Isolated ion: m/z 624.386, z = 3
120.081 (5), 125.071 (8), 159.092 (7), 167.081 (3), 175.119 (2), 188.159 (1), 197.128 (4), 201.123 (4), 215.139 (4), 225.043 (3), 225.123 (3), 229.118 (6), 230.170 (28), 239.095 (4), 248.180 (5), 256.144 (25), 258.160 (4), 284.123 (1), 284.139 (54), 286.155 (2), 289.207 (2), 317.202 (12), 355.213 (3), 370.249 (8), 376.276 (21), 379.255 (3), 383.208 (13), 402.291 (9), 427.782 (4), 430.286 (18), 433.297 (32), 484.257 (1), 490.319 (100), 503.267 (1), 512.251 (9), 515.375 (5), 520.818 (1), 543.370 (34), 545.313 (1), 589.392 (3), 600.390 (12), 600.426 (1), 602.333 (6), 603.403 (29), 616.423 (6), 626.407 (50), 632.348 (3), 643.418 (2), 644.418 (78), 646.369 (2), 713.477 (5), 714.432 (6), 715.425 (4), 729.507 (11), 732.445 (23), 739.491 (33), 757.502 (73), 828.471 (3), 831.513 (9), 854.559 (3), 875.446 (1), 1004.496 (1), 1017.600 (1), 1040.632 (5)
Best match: [+229.1629]-SILTIPWVELGGK[+229.1629] (secure, 99%)
PTMs: a TMT 6/10/11-plex tag on the N-terminus and a TMT 6/10/11-plex tag on K13 | Elemental formula: C83[13C]8H149N17[15N]2O22 | Monoisotopic mass: 1870.1334 Da | Matched intensity: 88% | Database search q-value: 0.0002 | Protein match: Oxysterol-binding protein-related protein 10 (OSBPL10, Q9BXB5) | Protein positions: 598-610 | Species: Homo sapiens
Fragment ions: 159.092 imm(W), 197.128 internal LT-18, 201.123 internal VE-28, 215.139 internal LT, 229.118 internal VE, 230.170 intact tag, 256.144 internal PW-28, 258.160 internal WV-28, 284.139 internal PW, 286.155 internal WV, 289.207 a1, 317.202 b1, 376.276 y1, 383.208 internal PWV, 402.291 a2, 430.286 b2, 433.297 y2, 490.319 y3, 512.251 internal PWVE, 515.375 a3, 543.370 b3, 603.403 y4, 616.423 a4, 626.407 b4-18, 644.418 b4, 714.432 y5-18, 715.425 y5-17, 729.507 a5, 732.445 y5, 739.491 b5-18, 757.502 b5, 831.513 y6, 854.559 b6, 1017.600 y7, 1040.632 b7

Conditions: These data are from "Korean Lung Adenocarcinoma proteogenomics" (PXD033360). Organism: Homo sapiens. The sample: material: lung tissue; clinical group: never-smoker lung adenocarcinoma without EGFR or ALK alteration; extract: tryptic peptides, high-pH reversed-phase fraction, global proteome; fraction: 4. Protein cleavage by trypsin. These are HCD spectra acquired on Q Exactive.